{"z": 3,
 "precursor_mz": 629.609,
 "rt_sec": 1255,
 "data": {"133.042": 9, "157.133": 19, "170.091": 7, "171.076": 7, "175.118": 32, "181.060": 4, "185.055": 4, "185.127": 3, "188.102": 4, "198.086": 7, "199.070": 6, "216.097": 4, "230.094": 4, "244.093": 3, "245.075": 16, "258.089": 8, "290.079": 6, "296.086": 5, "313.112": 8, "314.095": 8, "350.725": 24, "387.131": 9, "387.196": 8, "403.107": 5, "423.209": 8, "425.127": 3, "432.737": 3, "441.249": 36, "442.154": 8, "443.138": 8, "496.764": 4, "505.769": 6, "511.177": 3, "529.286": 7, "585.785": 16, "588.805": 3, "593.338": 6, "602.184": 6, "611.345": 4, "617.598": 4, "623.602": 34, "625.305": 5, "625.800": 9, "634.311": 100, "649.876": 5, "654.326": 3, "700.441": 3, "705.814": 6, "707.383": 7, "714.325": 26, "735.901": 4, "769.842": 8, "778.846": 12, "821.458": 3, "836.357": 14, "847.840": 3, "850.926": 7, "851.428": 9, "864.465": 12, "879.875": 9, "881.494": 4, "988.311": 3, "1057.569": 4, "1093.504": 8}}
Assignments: [(175.12, "y1 +R"), (387.20, "y3 +PD"), (881.49, "y7"), (441.25, "y7(2+)"), (505.77, "y8(2+) +E"), (585.79, "y9(2+) +C[Carbamidomethyl]"), (634.31, "y10(2+) +P"), (714.33, "y11(2+) +C[Carbamidomethyl]"), (778.85, "y12(2+) +E"), (836.36, "y13(2+) +D"), (879.88, "y14(2+) +S"), (216.10, "b2 +QS"), (654.33, "y5-17"), (864.47, "y7-17"), (432.74, "y7-17(2+)"), (496.76, "y8-18(2+)"), (625.31, "y10-18(2+)"), (625.80, "y10-17(2+)"), (705.81, "y11-17(2+)"), (769.84, "y12-18(2+)"), (198.09, "b2-18"), (199.07, "b2-17"), (313.11, "b3-18"), (314.10, "b3-17"), (442.15, "b4-18"), (443.14, "b4-17"), (602.18, "b5-18"), (988.31, "b8-18"), (847.84, "b14-18(2+)"), (188.10, "a2"), (623.60, "p-18(3+)"), (230.09, "internal C[Carbamidomethyl]P-28"), (245.08, "internal DE"), (258.09, "internal C[Carbamidomethyl]P"), (290.08, "internal EC[Carbamidomethyl]"), (387.13, "internal EC[Carbamidomethyl]P"), (707.38, "internal PLQRPD"), (133.04, "imm C(cam)")]
Putative peptide: QSDEC[Carbamidomethyl]PC[Carbamidomethyl]EPLQRPDR, probability 99%
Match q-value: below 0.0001
From protein: CREG-like beta-barrel domain-containing protein (PTTT1_LOCUS20272, A0A8J9T292)
Residues: 20-34

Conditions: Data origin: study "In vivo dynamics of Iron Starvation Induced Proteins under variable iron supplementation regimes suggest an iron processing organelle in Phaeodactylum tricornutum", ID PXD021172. The sample was prepared from Phaeodactylum tricornutum. The sample: material: cells. Protease: trypsin. The peptides were measured on Q Exactive Plus.